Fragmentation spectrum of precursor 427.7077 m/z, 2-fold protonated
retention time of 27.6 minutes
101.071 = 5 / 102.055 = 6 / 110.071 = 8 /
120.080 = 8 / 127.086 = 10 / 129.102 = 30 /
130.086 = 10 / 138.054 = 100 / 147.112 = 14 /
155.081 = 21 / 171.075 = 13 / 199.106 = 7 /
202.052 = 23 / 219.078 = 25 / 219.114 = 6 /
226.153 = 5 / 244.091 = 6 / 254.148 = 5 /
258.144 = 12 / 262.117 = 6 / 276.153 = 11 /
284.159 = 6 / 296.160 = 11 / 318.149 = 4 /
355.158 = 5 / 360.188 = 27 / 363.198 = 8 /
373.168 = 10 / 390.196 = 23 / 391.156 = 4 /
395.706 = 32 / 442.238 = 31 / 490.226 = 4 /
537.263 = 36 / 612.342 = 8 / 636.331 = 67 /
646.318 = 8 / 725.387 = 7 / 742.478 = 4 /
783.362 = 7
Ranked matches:
* AM[+15.9949]VFNEK	almost certain, 99%
Matched intensity: 52%
Bond coverage: 6 of 6
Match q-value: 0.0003
Measured neutral mass: 853.401 Da
Order not fixed by the main ion series: none
Explained peaks: y5 at 636.33 | y4 at 537.26 | precursor-64^2 at 395.71 | y1-18 at 129.10 | b2 at 219.08 | y3 at 390.20 | b2-64 at 155.08 | y1 at 147.11 | y2-18 at 258.14 | y2 at 276.15 | y3-17 at 373.17 | y1-17 at 130.09 | imm. F at 120.08 | y6 at 783.36 | imm. E at 102.06 | b3-64 at 254.15 | internal FNE at 391.16 | internal VFNE at 490.23 | b3 at 318.15

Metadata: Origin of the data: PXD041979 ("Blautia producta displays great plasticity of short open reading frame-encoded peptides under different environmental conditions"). The material is from Blautia producta ATCC 27340 = DSM 2950. Sample conditions: strain: DSM 2950; genome: CP039126; material: cells; time: exponential phase; medium: YCFA; extract: low-molecular-weight fraction, basic depletion (ACN/TEAB). The proteins were cleaved with trypsin. The fragmentation method was HCD.